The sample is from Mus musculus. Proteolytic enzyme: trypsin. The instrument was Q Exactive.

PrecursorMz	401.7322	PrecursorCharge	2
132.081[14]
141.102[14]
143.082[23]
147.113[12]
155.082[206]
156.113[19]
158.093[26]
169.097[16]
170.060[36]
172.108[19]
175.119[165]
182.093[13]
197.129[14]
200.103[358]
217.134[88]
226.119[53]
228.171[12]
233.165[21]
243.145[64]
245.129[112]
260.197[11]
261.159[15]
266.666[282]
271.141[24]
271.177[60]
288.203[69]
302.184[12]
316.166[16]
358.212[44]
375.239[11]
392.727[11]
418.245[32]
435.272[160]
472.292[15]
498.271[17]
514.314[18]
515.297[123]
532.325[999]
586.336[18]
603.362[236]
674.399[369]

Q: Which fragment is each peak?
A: 175.12 y1 +R, 288.20 y2 +L, 435.27 y3 +F, 532.33 y4 +P, 266.67 y4^2, 603.36 y5 +A, 302.18 y5^2, 674.40 y6 +A, 200.10 b3 +GAA, 271.14 b4 +A, 158.09 y1-NH3, 271.18 y2-NH3, 418.25 y3-NH3, 514.31 y4-H2O, 515.30 y4-NH3, 586.34 y5-NH3, 182.09 b3-H2O, 172.11 a3, 243.15 a4, 392.73 precursor-H2O^2, 141.10 int AP-CO, 143.08 int AA, 169.10 int AP, 217.13 int PF-CO, 233.17 int FL-CO, 245.13 int PF, 261.16 int FL, 316.17 int APF, 358.21 int PFL

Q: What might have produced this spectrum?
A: GAAAPFLR (confidence 99%)

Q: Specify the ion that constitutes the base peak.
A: The m/z 532.325 peak is y4, meaning the last 4 residues (PFLR), charge 1+.

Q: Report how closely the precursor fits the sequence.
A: theoretical_mz=401.7321; error=+0.2 ppm.

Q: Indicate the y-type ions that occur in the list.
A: y1, y2, y3, y4, y5 and y6.